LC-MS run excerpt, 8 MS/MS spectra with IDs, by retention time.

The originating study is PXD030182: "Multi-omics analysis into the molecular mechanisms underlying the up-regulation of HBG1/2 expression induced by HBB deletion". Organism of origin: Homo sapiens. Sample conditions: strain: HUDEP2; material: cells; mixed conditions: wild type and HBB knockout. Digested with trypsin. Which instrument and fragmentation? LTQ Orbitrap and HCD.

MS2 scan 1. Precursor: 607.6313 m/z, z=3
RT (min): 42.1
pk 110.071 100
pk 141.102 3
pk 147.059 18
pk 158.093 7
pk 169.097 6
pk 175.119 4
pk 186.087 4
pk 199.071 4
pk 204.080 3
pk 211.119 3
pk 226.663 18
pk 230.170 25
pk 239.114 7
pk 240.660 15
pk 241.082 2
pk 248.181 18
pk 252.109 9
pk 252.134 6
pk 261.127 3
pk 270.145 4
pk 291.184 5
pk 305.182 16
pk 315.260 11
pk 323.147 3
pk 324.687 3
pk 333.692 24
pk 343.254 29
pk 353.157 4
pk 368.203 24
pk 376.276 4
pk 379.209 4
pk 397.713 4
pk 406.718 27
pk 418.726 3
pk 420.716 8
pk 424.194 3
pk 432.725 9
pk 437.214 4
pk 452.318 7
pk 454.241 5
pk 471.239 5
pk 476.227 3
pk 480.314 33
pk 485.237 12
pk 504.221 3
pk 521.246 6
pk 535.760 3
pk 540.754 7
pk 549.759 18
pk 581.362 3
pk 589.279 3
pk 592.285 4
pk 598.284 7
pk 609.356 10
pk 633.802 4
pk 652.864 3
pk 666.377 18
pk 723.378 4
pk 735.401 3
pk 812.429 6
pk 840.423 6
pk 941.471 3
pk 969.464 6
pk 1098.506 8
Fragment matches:
y_4: 454.241
y_7: 723.378
b_1: 343.254
b_2: 480.314
b_2 2+: 240.660
b_3: 609.356
b_3 2+: 305.182
b_4: 666.377
b_4 2+: 333.692
b_5: 840.423
b_5 2+: 420.716
b_6: 969.464
b_6 2+: 485.237
b_7: 1098.506
b_7 2+: 549.759
b_8 2+: 598.284
b_9 2+: 633.802
y_4-NH3: 437.214
b_4-H2O 2+: 324.687
b_6-H2O 2+: 476.227
b_7-H2O 2+: 540.754
b_8-H2O 2+: 589.279
a_1: 315.260
a_2: 452.318
a_3: 581.362
a_5: 812.429
a_6: 941.471
internal PA-CO: 141.102
internal NA-CO: 158.093
internal PA: 169.097
internal NA: 186.087
internal TH-CO: 211.119
internal TH: 239.114
internal HN: 252.109
internal PAT-H2O: 252.134
internal PAT: 270.145
internal HNA: 323.147
internal THN: 353.157
internal ATHN: 424.194
internal PATHN: 521.246
internal PATHNA: 592.285
Imm-H: 110.071
tag ion: 230.170
Rank 1: [+229.1629]-IHEGC[+71.0371]EEPATHNAL, probability 90%

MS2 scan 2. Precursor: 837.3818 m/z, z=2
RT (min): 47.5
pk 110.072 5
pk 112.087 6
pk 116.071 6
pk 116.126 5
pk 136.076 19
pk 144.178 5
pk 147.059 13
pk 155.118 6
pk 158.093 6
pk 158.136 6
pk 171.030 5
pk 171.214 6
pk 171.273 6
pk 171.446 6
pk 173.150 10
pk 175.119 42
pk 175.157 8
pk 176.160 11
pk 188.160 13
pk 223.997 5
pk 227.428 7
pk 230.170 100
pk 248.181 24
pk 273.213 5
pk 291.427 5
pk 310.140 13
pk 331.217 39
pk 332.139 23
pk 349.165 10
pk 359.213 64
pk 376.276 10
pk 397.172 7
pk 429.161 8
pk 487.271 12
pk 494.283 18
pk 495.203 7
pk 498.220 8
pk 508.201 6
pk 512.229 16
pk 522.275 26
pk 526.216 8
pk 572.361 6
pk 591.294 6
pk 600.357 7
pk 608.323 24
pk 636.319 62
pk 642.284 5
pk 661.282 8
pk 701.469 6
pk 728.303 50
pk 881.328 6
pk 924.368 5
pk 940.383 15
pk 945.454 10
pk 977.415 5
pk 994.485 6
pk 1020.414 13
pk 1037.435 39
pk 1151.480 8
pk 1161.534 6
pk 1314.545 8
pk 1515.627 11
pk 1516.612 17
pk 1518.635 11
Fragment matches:
y_1: 175.119
y_2: 349.165
y_3: 512.229
y_5: 728.303
y_7: 940.383
y_8: 1037.435
y_9: 1151.480
y_10: 1314.545
b_1: 359.213
b_2: 522.275
b_3: 636.319
b_6: 945.454
b_8: 1161.534
y_1-NH3: 158.093
y_2-NH3: 332.139
y_3-NH3: 495.203
y_8-NH3: 1020.414
a_1: 331.217
a_2: 494.283
a_3: 608.323
internal PPD: 310.140
internal PPDS: 397.172
internal PDSE: 429.161
internal PPDSE: 526.216
Imm-R-NH3: 112.087
Imm-Y: 136.076
tag ion: 230.170
Rank 1: [+229.1629]-EYNPPDSEYC[+71.0371]R as its M+1 isotope, probability 90%

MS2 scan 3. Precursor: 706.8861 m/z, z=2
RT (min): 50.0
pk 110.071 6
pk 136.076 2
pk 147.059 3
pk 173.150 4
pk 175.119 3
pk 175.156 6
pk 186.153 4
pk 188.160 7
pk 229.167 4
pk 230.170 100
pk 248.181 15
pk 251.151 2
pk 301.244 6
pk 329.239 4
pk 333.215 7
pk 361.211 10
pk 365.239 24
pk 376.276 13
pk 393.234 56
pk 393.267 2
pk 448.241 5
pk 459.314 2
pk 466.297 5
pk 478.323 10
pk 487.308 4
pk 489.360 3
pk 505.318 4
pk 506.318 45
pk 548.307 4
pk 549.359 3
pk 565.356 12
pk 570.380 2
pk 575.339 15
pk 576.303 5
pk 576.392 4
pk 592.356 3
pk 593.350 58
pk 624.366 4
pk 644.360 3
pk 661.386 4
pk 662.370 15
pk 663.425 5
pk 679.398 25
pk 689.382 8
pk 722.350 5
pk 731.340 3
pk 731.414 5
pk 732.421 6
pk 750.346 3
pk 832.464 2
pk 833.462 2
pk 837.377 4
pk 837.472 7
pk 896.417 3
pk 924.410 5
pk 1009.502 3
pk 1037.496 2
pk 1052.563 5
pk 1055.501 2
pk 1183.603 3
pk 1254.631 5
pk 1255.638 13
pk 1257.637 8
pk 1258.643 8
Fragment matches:
y_1: 376.276
y_2: 489.360
y_3: 576.392
y_4: 663.425
y_5: 837.472
y_7: 1052.563
b_1: 361.211
b_2: 448.241
b_3: 576.303
b_4: 750.346
b_5: 837.377
b_6: 924.410
b_7: 1037.496
a_1: 333.215
a_3: 548.307
a_4: 722.350
a_6: 896.417
a_7: 1009.502
tag ion: 230.170
Rank 1: [+229.1629]-MSQC[+71.0371]SSLK[+229.1629], probability 90%

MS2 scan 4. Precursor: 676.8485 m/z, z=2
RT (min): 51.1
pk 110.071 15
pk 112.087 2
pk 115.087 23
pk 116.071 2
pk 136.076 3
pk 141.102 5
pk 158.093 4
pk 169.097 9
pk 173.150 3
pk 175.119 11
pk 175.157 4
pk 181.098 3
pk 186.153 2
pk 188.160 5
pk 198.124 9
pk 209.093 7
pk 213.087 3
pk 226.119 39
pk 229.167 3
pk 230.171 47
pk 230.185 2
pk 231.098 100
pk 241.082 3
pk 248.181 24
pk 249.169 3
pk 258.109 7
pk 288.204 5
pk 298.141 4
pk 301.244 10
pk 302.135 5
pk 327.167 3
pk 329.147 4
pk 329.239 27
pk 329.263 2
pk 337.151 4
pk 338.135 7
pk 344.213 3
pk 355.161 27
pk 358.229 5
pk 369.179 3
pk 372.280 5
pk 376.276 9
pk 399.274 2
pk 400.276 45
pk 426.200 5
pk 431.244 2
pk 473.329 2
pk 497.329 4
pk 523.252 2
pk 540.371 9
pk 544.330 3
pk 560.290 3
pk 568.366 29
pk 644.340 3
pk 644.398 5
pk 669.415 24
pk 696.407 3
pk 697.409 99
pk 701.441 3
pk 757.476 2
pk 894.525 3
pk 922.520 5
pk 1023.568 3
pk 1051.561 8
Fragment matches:
y_2: 231.098
y_3: 302.135
b_1: 329.239
b_2: 400.276
b_3: 497.329
b_4: 568.366
b_5: 697.409
b_7: 922.520
b_8: 1051.561
y_2-H2O: 213.087
a_1: 301.244
a_2: 372.280
a_4: 540.371
a_5: 669.415
a_7: 894.525
a_8: 1023.568
internal AP-CO: 141.102
internal AP: 169.097
internal PQ-CO: 198.124
internal PQ: 226.119
internal QE: 258.109
internal PAE: 298.141
internal QEA: 329.147
internal EPQ-H2O: 337.151
internal EPQ: 355.161
internal APAE: 369.179
internal AEPQ: 426.200
internal PAEPQ: 523.252
tag ion: 230.171
Rank 1: [+229.1629]-VAPAEPQEAPD, probability 99%
Calculated mass: 1351.6823 Da; Error: +0.1 ppm; Bonds covered: 8 of 10; Peptide ends: one end was not made by the enzyme

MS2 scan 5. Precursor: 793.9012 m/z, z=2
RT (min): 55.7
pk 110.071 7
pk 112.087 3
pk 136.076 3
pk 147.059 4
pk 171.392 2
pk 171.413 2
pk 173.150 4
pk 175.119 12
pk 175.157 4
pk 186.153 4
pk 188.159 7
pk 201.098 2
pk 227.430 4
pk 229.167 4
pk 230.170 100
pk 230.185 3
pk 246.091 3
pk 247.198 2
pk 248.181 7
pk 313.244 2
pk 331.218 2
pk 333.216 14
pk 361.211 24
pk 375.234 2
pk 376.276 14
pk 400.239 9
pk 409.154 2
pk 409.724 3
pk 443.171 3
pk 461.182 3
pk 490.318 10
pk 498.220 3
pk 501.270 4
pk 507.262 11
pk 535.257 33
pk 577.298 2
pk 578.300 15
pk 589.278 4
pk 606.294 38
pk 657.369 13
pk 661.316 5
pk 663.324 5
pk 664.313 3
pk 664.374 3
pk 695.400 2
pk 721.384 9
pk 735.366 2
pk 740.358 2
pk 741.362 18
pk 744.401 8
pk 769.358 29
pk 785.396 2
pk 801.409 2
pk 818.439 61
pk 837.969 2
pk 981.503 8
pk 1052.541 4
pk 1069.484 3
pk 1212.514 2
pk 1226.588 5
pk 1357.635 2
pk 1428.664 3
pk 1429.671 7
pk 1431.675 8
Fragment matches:
y_1: 376.276
y_2: 490.318
y_4: 721.384
y_5: 818.439
y_5 2+: 409.724
y_6: 981.503
y_7: 1052.541
y_8: 1226.588
b_1: 361.211
b_2: 535.257
b_3: 606.294
b_4: 769.358
y_5-NH3: 801.409
a_1: 333.216
a_2: 507.262
a_3: 578.300
a_4: 741.362
internal C[+71.0371]A: 246.091
internal C[+71.0371]AY: 409.154
internal PGC[+71.0371]N: 443.171
Imm-Y: 136.076
tag ion: 230.170
Rank 1: [+229.1629]-MC[+71.0371]AYPGC[+71.0371]NK[+229.1629], probability 90%

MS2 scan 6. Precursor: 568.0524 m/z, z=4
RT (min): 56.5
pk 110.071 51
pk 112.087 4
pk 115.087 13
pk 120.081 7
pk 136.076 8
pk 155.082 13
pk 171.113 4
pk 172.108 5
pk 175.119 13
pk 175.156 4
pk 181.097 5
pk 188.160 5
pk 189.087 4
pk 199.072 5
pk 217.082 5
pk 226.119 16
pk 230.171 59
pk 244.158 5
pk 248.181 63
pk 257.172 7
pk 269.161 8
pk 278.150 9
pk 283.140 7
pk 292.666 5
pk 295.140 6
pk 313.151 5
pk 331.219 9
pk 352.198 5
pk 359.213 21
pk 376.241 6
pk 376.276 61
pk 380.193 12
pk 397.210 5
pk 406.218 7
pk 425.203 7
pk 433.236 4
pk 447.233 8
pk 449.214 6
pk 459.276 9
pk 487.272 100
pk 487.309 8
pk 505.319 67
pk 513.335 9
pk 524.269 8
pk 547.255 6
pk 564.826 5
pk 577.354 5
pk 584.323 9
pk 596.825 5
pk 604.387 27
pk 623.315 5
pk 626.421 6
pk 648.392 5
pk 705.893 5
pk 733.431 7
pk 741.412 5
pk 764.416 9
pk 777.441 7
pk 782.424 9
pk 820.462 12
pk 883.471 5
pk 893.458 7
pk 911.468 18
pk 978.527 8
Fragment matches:
y_1: 376.276
y_2: 505.319
y_3: 604.387
y_4: 733.431
y_5: 820.462
y_7: 978.527
b_1: 359.213
b_2: 487.272
b_3: 584.323
b_5: 782.424
b_6: 911.468
y_2-H2O: 487.309
y_2-H2O 2+: 244.158
b_5-H2O: 764.416
b_6-H2O: 893.458
a_1: 331.219
a_2: 459.276
a_6: 883.471
internal PG: 155.082
internal SE-CO: 189.087
internal SE-H2O: 199.072
internal SE: 217.082
internal QP: 226.119
internal GPQ: 283.140
internal PQS-H2O: 295.140
internal PQS: 313.151
internal PGPQ: 380.193
internal PPTE: 425.203
tag ion: 230.171
Rank 1: [+229.1629]-EQPPTEPGPQSASEVEK[+229.1629] as its M+1 isotope, probability 99%
Calculated mass: 2267.1687 Da; Bonds covered: 11 of 16

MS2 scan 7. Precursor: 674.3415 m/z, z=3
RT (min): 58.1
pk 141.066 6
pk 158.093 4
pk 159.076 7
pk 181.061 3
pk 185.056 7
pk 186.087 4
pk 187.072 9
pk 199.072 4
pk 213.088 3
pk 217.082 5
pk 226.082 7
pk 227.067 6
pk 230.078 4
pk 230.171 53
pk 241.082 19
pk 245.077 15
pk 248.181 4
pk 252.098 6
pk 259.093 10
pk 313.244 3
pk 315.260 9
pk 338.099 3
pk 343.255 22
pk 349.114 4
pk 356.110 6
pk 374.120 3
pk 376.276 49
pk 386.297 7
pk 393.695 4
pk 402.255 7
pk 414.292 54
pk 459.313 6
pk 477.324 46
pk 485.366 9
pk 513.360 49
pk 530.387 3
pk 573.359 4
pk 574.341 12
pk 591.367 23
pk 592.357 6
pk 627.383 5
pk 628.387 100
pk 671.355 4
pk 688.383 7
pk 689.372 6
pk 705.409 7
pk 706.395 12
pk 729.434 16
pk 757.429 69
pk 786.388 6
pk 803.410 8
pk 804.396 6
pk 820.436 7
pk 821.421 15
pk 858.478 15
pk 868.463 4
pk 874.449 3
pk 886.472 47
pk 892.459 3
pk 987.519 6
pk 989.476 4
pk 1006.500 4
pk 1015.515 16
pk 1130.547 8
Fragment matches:
y_1: 376.276
y_2: 477.324
y_3: 591.367
y_4: 706.395
y_5: 821.421
y_6: 892.459
y_7: 1006.500
b_1: 343.255
b_2: 414.292
b_3: 513.360
b_4: 628.387
b_5: 757.429
b_6: 886.472
b_7: 1015.515
y_2-H2O: 459.313
y_3-H2O: 573.359
y_3-NH3: 574.341
y_4-H2O: 688.383
y_4-NH3: 689.372
y_5-H2O: 803.410
y_5-NH3: 804.396
y_6-H2O: 874.449
y_7-NH3: 989.476
b_6-H2O: 868.463
a_1: 315.260
a_2: 386.297
a_3: 485.366
a_5: 729.434
a_6: 858.478
a_7: 987.519
internal NA-CO: 158.093
internal AD-CO: 159.076
internal NA: 186.087
internal AD: 187.072
internal DE-CO: 217.082
internal DE-H2O: 227.067
internal N[+0.9840]N: 230.078
internal EE-H2O: 241.082
internal DE: 245.077
internal EE: 259.093
internal DEE-H2O: 356.110
internal DEE: 374.120
tag ion: 230.171
Rank 1: [+229.1629]-LAVDEEENADN[+0.9840]NTK[+229.1629], probability 90%; or [+229.1629]-LAVDEEENADNN[+0.9840]TK[+229.1629], probability 5%
Calculated mass: 2020.0002 Da; Error: +1.2 ppm; Bonds covered: 13 of 13

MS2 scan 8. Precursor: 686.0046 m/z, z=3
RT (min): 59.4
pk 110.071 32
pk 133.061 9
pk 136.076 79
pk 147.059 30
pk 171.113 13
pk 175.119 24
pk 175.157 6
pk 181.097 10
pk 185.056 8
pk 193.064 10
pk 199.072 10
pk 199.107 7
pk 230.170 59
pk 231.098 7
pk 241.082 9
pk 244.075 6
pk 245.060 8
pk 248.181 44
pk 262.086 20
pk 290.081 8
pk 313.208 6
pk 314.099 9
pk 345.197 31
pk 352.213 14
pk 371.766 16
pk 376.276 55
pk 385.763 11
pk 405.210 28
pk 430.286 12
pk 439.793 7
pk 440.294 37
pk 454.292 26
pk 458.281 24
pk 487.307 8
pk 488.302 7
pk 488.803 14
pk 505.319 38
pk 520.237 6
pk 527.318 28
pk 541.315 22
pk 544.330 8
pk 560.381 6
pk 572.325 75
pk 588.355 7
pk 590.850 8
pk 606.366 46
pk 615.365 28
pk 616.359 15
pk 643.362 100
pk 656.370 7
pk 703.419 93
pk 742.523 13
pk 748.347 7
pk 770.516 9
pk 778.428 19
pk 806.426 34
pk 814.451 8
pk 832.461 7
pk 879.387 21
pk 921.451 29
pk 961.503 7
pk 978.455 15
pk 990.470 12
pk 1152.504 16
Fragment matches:
y_1: 376.276
y_2: 505.319
y_3: 606.366
y_4: 703.419
y_4 2+: 352.213
y_5: 832.461
y_6: 961.503
b_1: 345.197
b_2: 458.281
b_3: 572.325
b_4: 643.362
b_5: 806.426
b_6: 921.451
y_2-H2O: 487.307
y_3-H2O: 588.355
y_5-H2O: 814.451
a_2: 430.286
a_3: 544.330
a_4: 615.365
a_5: 778.428
internal PT-CO: 171.113
internal PT-H2O: 181.097
internal PT: 199.107
internal TE: 231.098
internal N[+0.9840]C[+71.0371]-CO: 262.086
internal N[+0.9840]C[+71.0371]: 290.081
Imm-Y: 136.076
tag ion: 230.170
Rank 1: [+229.1629]-DINAYN[+0.9840]C[+71.0371]EEPTEK[+229.1629], probability 90%